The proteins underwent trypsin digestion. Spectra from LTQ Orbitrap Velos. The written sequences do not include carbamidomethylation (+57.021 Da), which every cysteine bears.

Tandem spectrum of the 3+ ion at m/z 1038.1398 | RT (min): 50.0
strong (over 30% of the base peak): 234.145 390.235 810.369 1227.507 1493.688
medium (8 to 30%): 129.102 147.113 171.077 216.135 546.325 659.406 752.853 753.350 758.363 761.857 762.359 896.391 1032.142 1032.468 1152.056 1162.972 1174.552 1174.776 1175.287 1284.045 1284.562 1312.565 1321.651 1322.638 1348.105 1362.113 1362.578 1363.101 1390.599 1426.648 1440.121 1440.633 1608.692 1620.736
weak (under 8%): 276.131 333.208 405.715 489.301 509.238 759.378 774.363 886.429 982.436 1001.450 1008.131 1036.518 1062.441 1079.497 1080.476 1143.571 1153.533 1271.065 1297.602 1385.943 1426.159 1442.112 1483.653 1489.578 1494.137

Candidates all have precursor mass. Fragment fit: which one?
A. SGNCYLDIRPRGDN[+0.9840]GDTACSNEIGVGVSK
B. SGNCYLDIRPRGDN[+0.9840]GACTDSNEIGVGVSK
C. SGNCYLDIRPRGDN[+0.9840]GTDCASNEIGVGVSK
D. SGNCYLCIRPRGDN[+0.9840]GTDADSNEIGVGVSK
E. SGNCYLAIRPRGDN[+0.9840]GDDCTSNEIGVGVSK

A, namely SGNCYLDIRPRGDN[+0.9840]GDTACSNEIGVGVSK. A count of matched b and y ions gives 25 for A, 22 for B, 22 for C, 16 for D and 16 for E.

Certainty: 98%
Assignments: y1 147.11, y2 234.15, y3 333.21, y4 390.24, y5 489.30, y6 546.33, y7 659.41, y13 1321.65, y15 1493.69, y16 1608.69, y22²⁺ 1152.06, b9 1079.50, b13²⁺ 752.85, b14²⁺ 810.37, b16²⁺ 896.39, b18²⁺ 982.44, b19²⁺ 1062.44, b21²⁺ 1162.97, b22²⁺ 1227.51, b23²⁺ 1284.05, b24²⁺ 1312.57, b25²⁺ 1362.11, b26²⁺ 1390.60, b27²⁺ 1440.12, b28²⁺ 1483.65, y1-H2O 129.10, y2-H2O 216.14, prec-H2O³⁺ 1032.14, prec-NH3³⁺ 1032.47, b13²⁺ iso1 753.35, b27²⁺ iso1 1440.63